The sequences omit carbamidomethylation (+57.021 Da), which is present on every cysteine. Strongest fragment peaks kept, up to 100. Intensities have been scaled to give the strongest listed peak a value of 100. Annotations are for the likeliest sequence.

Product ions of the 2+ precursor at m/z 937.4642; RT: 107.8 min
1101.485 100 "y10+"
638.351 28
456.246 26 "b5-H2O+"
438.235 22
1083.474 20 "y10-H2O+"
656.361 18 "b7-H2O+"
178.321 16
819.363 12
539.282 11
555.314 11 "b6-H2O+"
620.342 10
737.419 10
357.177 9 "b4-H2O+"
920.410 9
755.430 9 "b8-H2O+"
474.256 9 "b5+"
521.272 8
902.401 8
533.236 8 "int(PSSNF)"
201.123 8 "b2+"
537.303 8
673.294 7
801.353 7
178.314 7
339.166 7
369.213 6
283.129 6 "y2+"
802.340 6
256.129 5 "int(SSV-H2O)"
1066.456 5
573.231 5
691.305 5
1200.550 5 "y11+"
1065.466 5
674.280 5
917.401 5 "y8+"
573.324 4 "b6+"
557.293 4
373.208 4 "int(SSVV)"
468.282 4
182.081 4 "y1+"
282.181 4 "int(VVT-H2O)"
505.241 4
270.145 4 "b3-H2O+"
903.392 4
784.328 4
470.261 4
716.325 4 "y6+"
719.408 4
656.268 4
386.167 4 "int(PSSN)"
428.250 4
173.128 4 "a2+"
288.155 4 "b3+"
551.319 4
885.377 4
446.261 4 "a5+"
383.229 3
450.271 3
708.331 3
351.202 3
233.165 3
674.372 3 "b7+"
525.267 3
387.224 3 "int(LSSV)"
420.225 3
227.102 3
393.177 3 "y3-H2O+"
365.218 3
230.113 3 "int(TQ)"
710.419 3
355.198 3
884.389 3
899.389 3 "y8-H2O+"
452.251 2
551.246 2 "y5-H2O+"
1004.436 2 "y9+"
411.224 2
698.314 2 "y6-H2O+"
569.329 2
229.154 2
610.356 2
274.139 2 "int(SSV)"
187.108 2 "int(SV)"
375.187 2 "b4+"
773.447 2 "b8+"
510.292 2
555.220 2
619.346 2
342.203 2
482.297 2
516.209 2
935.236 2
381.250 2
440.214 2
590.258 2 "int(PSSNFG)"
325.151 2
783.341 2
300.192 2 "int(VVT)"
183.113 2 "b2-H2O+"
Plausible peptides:
1) SLSSVVTVPSSNFGTQTY 0.99
Mods: none
Precursor mass error: +1.8 ppm
Explained intensity: 50%
Bond coverage: 12 of 17
From protein: Immunoglobulin heavy constant gamma 2 (IGHG2, P01859)
Position in protein: 64-81
Taxon: Homo sapiens

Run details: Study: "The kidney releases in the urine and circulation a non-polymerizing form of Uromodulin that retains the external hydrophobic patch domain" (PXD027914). Sample species: Homo sapiens. Recorded for this sample: method: Orbitrap Fusion Lumos, chymotrypsin digest, EThcD. Digestion: chymotrypsin. Fragmented by HCD.